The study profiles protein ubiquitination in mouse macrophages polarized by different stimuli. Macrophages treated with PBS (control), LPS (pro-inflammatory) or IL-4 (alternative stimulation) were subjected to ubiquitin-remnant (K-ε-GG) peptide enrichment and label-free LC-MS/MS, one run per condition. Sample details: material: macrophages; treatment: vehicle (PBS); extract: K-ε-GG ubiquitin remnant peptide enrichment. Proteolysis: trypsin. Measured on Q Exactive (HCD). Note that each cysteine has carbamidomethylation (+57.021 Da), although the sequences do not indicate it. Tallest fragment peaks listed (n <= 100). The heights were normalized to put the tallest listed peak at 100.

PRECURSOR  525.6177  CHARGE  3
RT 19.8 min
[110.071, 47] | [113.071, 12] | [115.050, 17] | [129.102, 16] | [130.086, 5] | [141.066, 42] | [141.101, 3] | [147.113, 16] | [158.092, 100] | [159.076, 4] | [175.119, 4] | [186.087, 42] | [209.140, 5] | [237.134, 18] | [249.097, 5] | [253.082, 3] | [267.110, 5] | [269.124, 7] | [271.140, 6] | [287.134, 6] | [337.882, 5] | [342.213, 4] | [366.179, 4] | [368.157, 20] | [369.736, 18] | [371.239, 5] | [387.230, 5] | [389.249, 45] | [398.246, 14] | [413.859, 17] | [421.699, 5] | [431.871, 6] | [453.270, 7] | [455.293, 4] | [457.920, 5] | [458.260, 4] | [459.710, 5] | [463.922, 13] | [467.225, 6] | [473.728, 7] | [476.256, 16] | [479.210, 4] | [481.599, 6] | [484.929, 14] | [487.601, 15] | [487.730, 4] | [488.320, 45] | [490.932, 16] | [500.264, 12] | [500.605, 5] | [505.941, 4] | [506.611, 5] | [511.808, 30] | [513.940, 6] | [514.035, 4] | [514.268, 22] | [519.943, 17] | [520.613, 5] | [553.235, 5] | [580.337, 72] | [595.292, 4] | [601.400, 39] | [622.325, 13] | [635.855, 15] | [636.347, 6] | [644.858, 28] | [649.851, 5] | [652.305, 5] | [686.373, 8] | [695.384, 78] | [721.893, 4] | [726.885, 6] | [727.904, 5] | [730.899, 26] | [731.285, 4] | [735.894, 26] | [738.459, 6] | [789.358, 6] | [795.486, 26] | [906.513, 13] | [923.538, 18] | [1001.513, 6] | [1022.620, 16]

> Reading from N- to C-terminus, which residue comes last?
Lysine, symbol K.

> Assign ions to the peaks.
y1	147.113
y2	389.249
y3	488.320
y4	601.400
y5	738.459
y5++	369.736
y6	795.486
y6++	398.246
y7	923.538
y8	1022.620
y8++	511.808
y9++	580.337
y10++	644.858
y11++	695.384
y11+++	463.922
y12++	730.899
y12+++	487.601
b2	186.087
b3	287.134
b5	553.235
b6	652.305
b9++	487.730
y1-H2O	129.102
y1-NH3	130.086
y2-H2O	371.239
y7-NH3	906.513
y10-H2O++	635.855
y10-NH3++	636.347
y11-H2O++	686.373
y12-H2O++	721.893
b3-H2O	269.124
b9-NH3++	479.210
a2	158.092
precursor-NH3+++	519.943
internal-HV-CO	209.140
internal-HV	237.134
internal-EH-H2O	249.097
internal-EH	267.110
internal-VK[GG]	342.213
internal-EHV	366.179
internal-TEH	368.157
internal-TEHV	467.225
immonium H	110.071

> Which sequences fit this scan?
NATEHVQGHLVK[GG]K (prob. 0.99)